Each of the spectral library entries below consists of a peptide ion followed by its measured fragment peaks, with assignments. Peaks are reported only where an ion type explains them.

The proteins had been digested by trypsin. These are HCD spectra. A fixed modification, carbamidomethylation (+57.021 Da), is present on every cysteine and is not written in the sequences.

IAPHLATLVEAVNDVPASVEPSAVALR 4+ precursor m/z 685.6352
197.128 Th, 3 [int VP]
201.123 Th, 5 [int VE-28]
215.139 Th, 5 [int TL]
229.118 Th, 7 [int VE]
230.077 Th, 9 [int ND]
235.119 Th, 5 [int PH]
238.119 Th, 19 [int PAS-18]
240.134 Th, 3 [int ASV-18]
256.129 Th, 15 [int PAS]
258.145 Th, 3 [int ASV]
300.155 Th, 5 [int VEA]
329.146 Th, 15 [int VND]
355.200 Th, 8 [int VPAS]
357.219 Th, 23 [y7^2+]
359.240 Th, 8 [y3]
400.182 Th, 6 [int AVND]
409.251 Th, 3 [b8^2+]
419.242 Th, 7 [b4]
458.309 Th, 9 [y4]
458.783 Th, 4 [b9^2+]
484.242 Th, 12 [int PASVE]
523.307 Th, 12 [b10^2+]
529.348 Th, 11 [y5]
532.328 Th, 3 [b5]
558.826 Th, 13 [b11^2+]
598.837 Th, 11 [y12^2+]
603.365 Th, 4 [b6]
616.379 Th, 21 [y6]
695.421 Th, 3 [y7-18]
696.413 Th, 3 [y7-17]
704.411 Th, 9 [b7]
713.431 Th, 100 [y7]
722.894 Th, 8 [b14^2+]
789.502 Th, 3 [a8]
799.485 Th, 9 [b8-18]
817.496 Th, 17 [b8]
824.464 Th, 5 [y8-18]
842.473 Th, 25 [y8]
916.565 Th, 17 [b9]
941.544 Th, 6 [y9]
1028.565 Th, 11 [y10]
1045.607 Th, 9 [b10]
1099.620 Th, 6 [y11]
1116.642 Th, 13 [b11]
1179.650 Th, 3 [y12-17]
1196.666 Th, 28 [y12]
1215.719 Th, 3 [b12]
1216.717 Th, 3 [b12 M+1]
1444.778 Th, 3 [b14]
Estimated confidence: firm, 99%

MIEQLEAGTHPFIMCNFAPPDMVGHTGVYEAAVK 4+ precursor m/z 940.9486
258.109 Th, 12 [int EQ]
275.081 Th, 5 [int CN]
292.078 Th, 5 [int MC]
310.139 Th, 10 [int PPD]
353.183 Th, 6 [int IEQ-18]
358.214 Th, 4 [int PFI]
371.194 Th, 11 [int IEQ]
374.174 Th, 11 [b3]
388.256 Th, 6 [y4]
406.123 Th, 4 [int MCN]
422.150 Th, 5 [int CNF]
441.182 Th, 7 [int PPDM]
502.235 Th, 13 [b4]
517.299 Th, 3 [y5]
540.249 Th, 7 [int PPDMV]
557.615 Th, 4 [y16^3+]
597.276 Th, 3 [int PPDMVG]
615.316 Th, 7 [b5]
680.358 Th, 7 [y6]
744.352 Th, 4 [b6]
787.393 Th, 9 [y15^2+]
826.907 Th, 5 [y16-18^2+]
827.413 Th, 7 [y16-17^2+]
835.915 Th, 100 [y16^2+]
862.431 Th, 3 [y17-18^2+]
871.432 Th, 12 [y17^2+]
937.503 Th, 13 [y9]
1006.478 Th, 4 [y28^3+]
1049.491 Th, 3 [y29^3+]
1074.568 Th, 7 [y10]
1110.527 Th, 5 [b10]
1131.584 Th, 16 [y11]
1205.574 Th, 4 [b33^3+]
1230.648 Th, 4 [y12]
1326.128 Th, 3 [y24^2+]
1326.637 Th, 8 [y24^2+ M+1]
1361.691 Th, 4 [y13]
1467.734 Th, 5 [b13]
1573.766 Th, 16 [y15]
1652.788 Th, 4 [y16-18]
1670.825 Th, 31 [y16]
1741.841 Th, 4 [y17]
Estimated confidence: firm, 99%

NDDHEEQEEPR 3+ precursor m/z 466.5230
101.071 Th, 9 [Q immonium]
102.056 Th, 29 [E immonium]
110.072 Th, 30 [H immonium]
136.590 Th, 5 [y2^2+]
158.093 Th, 84 [y1-17]
175.119 Th, 34 [y1]
255.146 Th, 8 [y2-17]
272.172 Th, 100 [y2]
320.657 Th, 7 [y5-18^2+]
382.137 Th, 6 [int DHE]
401.214 Th, 13 [y3]
512.244 Th, 6 [y4-18]
530.261 Th, 22 [y4]
642.259 Th, 6 [y10^2+]
658.313 Th, 8 [y5]
740.248 Th, 5 [b6]
787.358 Th, 6 [y6]
916.397 Th, 11 [y7]
Estimated confidence: firm, 99%

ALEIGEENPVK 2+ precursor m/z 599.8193
84.045 Th, 10 [E-18 immonium]
84.082 Th, 10 [K-17 immonium]
86.097 Th, 82 [L/I immonium]
87.056 Th, 2 [N immonium]
102.056 Th, 18 [E immonium]
129.103 Th, 11 [y1-18]
130.087 Th, 9 [y1-17]
147.113 Th, 18 [y1]
157.134 Th, 100 [a2]
159.077 Th, 4 [int GE-28]
169.133 Th, 6 [int PV-28]
171.113 Th, 2 [int IG]
185.129 Th, 87 [b2]
187.072 Th, 9 [int GE]
197.129 Th, 16 [int PV]
212.103 Th, 2 [int NP]
215.139 Th, 20 [int LE-28]
225.123 Th, 4 [int LE-18]
243.134 Th, 11 [int LE]
244.094 Th, 5 [int EN]
246.182 Th, 3 [y2]
286.177 Th, 2 [a3]
300.155 Th, 7 [int EIG]
311.171 Th, 2 [int NPV]
314.171 Th, 43 [b3]
316.114 Th, 4 [int GEE]
343.234 Th, 35 [y3]
386.696 Th, 2 [y7^2+]
457.278 Th, 10 [y4]
569.289 Th, 2 [y5-17]
586.322 Th, 12 [y5]
715.368 Th, 7 [y6]
754.367 Th, 6 [y7-18]
772.384 Th, 60 [y7]
885.469 Th, 31 [y8]
996.505 Th, 6 [y9-18]
1014.509 Th, 21 [y9]
Estimated confidence: firm, 99%